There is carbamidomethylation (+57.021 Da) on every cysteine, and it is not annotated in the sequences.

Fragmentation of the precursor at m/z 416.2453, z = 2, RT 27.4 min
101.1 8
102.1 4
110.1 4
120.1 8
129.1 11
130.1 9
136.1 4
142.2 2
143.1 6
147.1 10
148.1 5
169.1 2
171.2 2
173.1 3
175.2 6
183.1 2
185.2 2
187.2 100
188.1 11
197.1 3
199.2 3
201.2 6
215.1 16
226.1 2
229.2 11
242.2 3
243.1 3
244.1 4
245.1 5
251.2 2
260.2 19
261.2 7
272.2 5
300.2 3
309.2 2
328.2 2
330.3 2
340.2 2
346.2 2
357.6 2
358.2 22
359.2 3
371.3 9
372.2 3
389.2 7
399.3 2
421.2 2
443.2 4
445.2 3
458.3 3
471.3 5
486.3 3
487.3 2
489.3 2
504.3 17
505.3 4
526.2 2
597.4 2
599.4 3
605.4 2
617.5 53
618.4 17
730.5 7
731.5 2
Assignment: TLLDELK
Match confidence: 0.99
Modified residues: none
Formula: C37H66N8O13
Monoisotopic mass: 830.4749 Da
Matched intensity: 60%
Bonds covered: 6 of 6
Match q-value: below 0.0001
Taxon: Nitrosopumilus maritimus
Precursor neutral mass: 830.476 Da
Marked peaks:
147.1  y1+ +K
260.2  y2+ +L
389.2  y3+ +E
504.3  y4+ +D
617.5  y5+ +L
730.5  y6+ +L
215.1  b2+ +TL
443.2  b4+ +LD
129.1  y1-H2O+
242.2  y2-H2O+
371.3  y3-H2O+
486.3  y4-H2O+
599.4  y5-H2O+
197.1  b2-H2O+
187.2  a2+
505.3  y4+ iso1
618.4  y5+ iso1
731.5  y6+ iso1

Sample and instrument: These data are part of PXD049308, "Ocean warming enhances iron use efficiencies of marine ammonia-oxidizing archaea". The analysed material came from Nitrosopumilus maritimus SCM1. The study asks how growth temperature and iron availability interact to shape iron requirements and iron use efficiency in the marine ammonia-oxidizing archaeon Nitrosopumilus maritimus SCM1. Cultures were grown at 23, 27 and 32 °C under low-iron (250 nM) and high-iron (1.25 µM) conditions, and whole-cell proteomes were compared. Mid-exponential cells; proteins extracted by modified bead-beating method, trypsin digested; LC-MS/MS on Dionex nanoLC coupled to Thermo Orbitrap Fusion. Sample conditions: strain: SCM1; material: whole cells; medium: trace metal clean medium with 1 mM ammonia. Peptides were generated by digestion with trypsin. Instrument of acquisition: Orbitrap Fusion. The fragment scans are low resolution (about ±0.5 m/z).